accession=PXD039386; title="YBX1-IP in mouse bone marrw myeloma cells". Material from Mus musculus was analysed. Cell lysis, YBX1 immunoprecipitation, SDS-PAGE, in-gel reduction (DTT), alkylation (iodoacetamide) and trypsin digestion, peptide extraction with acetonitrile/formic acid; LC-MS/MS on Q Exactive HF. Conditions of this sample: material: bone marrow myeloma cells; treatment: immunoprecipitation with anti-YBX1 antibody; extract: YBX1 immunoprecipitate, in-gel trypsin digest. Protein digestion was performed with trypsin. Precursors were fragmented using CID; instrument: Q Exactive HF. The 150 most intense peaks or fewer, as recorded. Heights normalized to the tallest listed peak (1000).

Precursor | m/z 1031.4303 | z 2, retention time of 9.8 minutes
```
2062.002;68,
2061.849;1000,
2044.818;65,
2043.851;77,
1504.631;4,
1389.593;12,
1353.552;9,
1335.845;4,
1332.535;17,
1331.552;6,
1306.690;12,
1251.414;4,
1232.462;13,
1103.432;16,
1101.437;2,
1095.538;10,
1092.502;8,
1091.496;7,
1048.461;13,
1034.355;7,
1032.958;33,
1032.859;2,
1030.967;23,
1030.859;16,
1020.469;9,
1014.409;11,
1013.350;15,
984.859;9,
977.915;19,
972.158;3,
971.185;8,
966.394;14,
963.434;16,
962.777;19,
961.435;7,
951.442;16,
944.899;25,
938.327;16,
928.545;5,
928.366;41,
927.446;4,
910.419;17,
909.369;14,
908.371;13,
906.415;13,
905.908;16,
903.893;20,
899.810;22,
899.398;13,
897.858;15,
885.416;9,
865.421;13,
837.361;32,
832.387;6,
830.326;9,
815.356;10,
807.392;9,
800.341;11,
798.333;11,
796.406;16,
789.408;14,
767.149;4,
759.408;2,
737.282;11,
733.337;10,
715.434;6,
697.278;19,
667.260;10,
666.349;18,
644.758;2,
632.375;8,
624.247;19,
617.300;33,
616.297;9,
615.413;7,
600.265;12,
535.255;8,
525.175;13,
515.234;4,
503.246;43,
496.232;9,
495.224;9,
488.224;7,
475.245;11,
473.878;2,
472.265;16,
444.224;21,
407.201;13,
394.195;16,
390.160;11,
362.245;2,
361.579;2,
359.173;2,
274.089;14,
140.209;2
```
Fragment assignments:
* 495.224 = y4
* 798.333 = y7 +SSE
* 1014.409 = y9 +SE
* 1101.437 = y10 +S
* 1331.552 = y12 +TE
* 390.160 = b4
* 503.246 = b5 +L
* 617.300 = b7 +GG
* 832.387 = b9 +NT
* 961.435 = b10 +E
* 1048.461 = b11 +S
* 909.369 = y8-H2O
* 600.265 = b7-NH3
* 815.356 = b9-NH3
* 1020.469 = a11
* 2061.849 = parent
Best hit: SSSQLGGNTESSESSETC[Carbamidomethyl]SK - 0.90
Mods: carbamidomethylation on C18; Elemental formula: C77H128N24O40S; Matched intensity: 52%; Bonds covered: 9 of 19; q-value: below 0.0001; Organism: Mus musculus; Measured neutral mass: 2060.846 Da